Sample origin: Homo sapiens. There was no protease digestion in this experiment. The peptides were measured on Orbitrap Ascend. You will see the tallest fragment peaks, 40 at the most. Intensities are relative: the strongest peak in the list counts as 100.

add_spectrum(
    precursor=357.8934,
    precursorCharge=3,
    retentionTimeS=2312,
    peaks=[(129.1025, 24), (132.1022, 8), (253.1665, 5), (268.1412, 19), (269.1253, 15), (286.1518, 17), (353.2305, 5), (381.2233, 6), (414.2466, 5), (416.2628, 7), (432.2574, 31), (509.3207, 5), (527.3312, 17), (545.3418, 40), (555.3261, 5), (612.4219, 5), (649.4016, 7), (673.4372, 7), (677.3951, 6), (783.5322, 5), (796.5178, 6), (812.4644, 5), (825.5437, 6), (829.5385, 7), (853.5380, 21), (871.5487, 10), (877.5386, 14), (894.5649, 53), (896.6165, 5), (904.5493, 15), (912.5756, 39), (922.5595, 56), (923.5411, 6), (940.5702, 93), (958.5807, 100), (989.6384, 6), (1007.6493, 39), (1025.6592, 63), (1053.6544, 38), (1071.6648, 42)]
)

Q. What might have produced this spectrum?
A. ERLKIRGSL (prob. 99%)

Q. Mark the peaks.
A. y1 at 132.1022 | b2-H2O at 268.1412 | b2-NH3 at 269.1253 | b2 at 286.1518 | b3-H2O at 381.2233 | y4-H2O at 414.2466 | y4 at 432.2574 | b4-H2O at 509.3207 | b4 at 527.3312 | y5 at 545.3418 | y6 at 673.4372 | b6 at 796.5178 | a7 at 825.5437 | b7 at 853.5380 | a8 at 912.5756 | b8-H2O at 922.5595 | b8-NH3 at 923.5411 | b8 at 940.5702 | precursor at 1071.6648

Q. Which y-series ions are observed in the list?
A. y1, y4, y5 and y6.

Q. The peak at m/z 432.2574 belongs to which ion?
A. m/z 432.2574 is identified as y4, representing the last 4 residues (RGSL), charge 1+.

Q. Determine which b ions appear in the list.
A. b2, b4, b6, b7 and b8.